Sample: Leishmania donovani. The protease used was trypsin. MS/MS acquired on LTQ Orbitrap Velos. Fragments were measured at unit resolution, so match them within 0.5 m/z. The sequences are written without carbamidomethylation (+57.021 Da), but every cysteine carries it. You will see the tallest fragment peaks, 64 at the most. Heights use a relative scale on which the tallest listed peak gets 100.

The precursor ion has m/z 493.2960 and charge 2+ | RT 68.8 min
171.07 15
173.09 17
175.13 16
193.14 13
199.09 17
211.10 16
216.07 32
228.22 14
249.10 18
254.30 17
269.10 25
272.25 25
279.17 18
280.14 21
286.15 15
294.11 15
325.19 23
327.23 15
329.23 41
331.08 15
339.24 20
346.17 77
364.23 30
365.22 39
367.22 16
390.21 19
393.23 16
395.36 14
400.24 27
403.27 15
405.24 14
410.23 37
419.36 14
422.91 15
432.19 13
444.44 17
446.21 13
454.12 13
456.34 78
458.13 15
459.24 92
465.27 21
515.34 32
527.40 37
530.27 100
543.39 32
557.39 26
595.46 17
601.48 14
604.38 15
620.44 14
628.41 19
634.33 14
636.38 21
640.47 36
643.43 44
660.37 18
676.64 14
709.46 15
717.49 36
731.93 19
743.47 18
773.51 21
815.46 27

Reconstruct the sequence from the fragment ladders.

The precursor ion (m/z 493.2960, charge 2+) has a neutral mass of 984.577 Da.

y ladder (C-terminus first), start = water + proton (19.018):
y1 175.13: +156.11 = R
y3 346.17: +171.04 = possibly G + N
y4 459.24: +113.07 = L/I
y5 530.27: +71.03 = A
y6 643.43: +113.16 = L/I
y8 815.46: +172.03 = possibly A + T, or D + G
Remaining mass between the last y ion and MH+: 170.12 = possibly A + V, or G + L/I

The b ladder begins at 1.007 (a proton) and is read from the N-terminus:
b2 171.07: +170.06 = possibly A + V, or G + L/I
b3 272.25: +101.18 = T
b5 456.34: +184.09 = possibly A + L/I, or P + S
b6 527.40: +71.06 = A
b7 640.47: +113.07 = L/I
MH+ minus water minus the last b ion: 327.10 = a stretch of undetermined residues

Across the two ladders, b 272.25 to the complement of y 643.43: 70.91 = A

These singly charged ions give only part of the sequence: [170.06]TALAL[171.04]R. L stands for leucine or isoleucine, which have the same mass.

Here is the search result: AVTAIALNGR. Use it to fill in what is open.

AV accounts for the 170.06 gap (calc. 170.106).
NG accounts for the 171.04 gap (calc. 171.064).
Its calculated mass is 984.572 Da, and the precursor gives 984.577.

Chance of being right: 0.99
Matched peaks: y5 (530.27); y4 (459.24); b5 (456.34); y3 (346.17); y6 (643.43); y3-NH3 (329.23); b6 (527.40); b7 (640.47); y8 (815.46); b3 (272.25); b4-H2O (325.19); y1 (175.13); b2 (171.07)